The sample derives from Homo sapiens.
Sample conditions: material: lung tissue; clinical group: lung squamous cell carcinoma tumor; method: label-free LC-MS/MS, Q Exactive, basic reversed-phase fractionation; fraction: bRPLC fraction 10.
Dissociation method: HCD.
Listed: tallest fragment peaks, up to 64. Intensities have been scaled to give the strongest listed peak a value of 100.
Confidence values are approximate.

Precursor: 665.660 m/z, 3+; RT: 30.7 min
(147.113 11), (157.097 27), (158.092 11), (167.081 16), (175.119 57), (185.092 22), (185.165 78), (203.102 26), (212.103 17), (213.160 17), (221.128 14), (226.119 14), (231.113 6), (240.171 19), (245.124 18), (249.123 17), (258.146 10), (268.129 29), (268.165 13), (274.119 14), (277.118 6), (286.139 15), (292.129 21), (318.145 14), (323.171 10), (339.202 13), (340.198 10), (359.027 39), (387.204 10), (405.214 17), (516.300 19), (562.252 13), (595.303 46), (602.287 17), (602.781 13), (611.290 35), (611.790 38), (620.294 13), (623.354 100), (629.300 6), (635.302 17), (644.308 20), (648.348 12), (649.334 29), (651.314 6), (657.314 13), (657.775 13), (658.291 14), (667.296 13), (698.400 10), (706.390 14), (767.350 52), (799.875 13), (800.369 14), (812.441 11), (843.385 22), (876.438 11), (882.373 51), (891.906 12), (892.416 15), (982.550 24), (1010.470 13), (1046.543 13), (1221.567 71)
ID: LVPSTFEPNKDGDFC(+57.02)IR
How sure: confident
Modified residues: carbamidomethylation on C15
Formula: C88H135N23O28S
Calculated monoisotopic mass: 1993.9568 Da
Taxon: Homo sapiens
Precursor neutral mass: 1993.958 Da
Peak annotations:
175.119	y1 +R
595.303	y4 +FC(+57.02)I
767.350	y6 +GD
882.373	y7 +D
1010.470	y8 +K
1221.567	y10 +PN
611.290	y10++
799.875	y13++ +TFE
843.385	y14++ +S
891.906	y15++ +P
213.160	b2 +LV
158.092	y1-NH3
602.287	y10-H2O++
602.781	y10-NH3++
667.296	y11-NH3++
185.165	a2
268.129	int. PST-H2O
286.139	int. PST
340.198	int. PNK
562.252	int. PSTFE
611.790	y10++ isotope
800.369	y13++ isotope
892.416	y15++ isotope